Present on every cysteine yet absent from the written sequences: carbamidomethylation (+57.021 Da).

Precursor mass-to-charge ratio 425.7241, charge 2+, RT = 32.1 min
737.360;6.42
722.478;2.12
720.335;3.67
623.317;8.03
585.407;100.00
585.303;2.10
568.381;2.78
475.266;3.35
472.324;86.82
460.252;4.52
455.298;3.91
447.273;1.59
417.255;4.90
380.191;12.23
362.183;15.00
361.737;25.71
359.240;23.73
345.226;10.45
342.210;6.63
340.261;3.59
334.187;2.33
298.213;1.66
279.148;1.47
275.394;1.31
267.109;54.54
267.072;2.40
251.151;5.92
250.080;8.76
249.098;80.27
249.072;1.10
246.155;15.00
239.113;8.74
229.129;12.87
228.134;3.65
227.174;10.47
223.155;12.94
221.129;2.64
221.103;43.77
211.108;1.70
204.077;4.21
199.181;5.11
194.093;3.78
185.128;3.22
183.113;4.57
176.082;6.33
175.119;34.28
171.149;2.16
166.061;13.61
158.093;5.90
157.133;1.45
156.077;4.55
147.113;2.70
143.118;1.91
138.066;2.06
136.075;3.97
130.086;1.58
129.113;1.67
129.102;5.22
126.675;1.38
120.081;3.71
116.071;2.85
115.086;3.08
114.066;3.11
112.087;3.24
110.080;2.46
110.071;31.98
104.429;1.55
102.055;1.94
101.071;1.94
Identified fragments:
| m/z | ion |
|---|---|
| 175.119 | y1 |
| 246.155 | y2 |
| 229.129 | y2-NH3 |
| 345.226 | y3 |
| 623.317 | y5 |
| 737.360 | y6 |
| 158.093 | y1-NH3 |
| 460.252 | y4 |
| 136.075 | immonium Y |
| 720.335 | y6-NH3 |
| 228.134 | b2 |
| 112.087 | immonium R-NH3 |
| 211.108 | b2-NH3 |
| 129.113 | immonium R |
Likeliest peptide: LNYDVAR
Reliability: 0.90
Mods: none; Calculated mass: 849.4345 Da; Error: -1.0 ppm; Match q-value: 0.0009; Protein: Extra-cytoplasmic Solute Receptor (bug, Q1LME6); Neutral mass: 849.434 Da
Likely interfering peptide: EHILLAR (2+, m/z 426.26): b2 267.109, y3 359.240, b3 380.191, y4 472.324, y5 585.407

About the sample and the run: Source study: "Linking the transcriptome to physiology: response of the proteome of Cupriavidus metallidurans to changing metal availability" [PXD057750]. The sample derives from Cupriavidus metallidurans CH34. The proteins had been digested by trypsin. The fragmentation method was HCD, and the measurements were made on Orbitrap Exploris 480.